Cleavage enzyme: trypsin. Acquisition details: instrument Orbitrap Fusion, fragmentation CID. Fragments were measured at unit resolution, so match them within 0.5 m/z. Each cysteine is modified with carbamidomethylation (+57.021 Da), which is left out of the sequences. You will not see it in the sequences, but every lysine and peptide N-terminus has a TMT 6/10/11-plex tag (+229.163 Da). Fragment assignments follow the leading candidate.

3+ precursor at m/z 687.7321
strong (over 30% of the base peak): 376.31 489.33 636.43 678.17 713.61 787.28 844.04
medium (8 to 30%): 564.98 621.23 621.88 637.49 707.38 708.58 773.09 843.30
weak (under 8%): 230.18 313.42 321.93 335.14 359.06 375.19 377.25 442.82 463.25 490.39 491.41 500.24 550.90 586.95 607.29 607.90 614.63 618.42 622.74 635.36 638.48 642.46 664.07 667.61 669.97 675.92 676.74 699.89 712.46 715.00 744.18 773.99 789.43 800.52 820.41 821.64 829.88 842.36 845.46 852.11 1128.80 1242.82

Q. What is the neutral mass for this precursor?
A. 2060.174 Da, where the mass equals 3 times (m/z − 1.00728).

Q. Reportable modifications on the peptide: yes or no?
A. None.

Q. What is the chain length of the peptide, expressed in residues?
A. Its length is 13 residues.

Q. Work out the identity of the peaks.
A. 376.31 (y1), 442.82 (b5++), 489.33 (y2), 490.39 (y2 13C), 500.24 (b6++), 564.98 (b7++), 618.42 (y3-H2O), 621.23 (b8++), 636.43 (y3), 637.49 (y3 13C), 678.17 (b9++), 707.38 (y4), 708.58 (y4 13C), 713.61 (b10++), 787.28 (b11++), 820.41 (y5), 843.30 (y12++ or b12++)

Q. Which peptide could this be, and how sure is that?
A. FHQELDEILAFLK
Confidence: 99%

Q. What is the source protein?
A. PUB domain-containing protein (PAPYR_6778, A0ABQ8UED5), residues 183 to 195.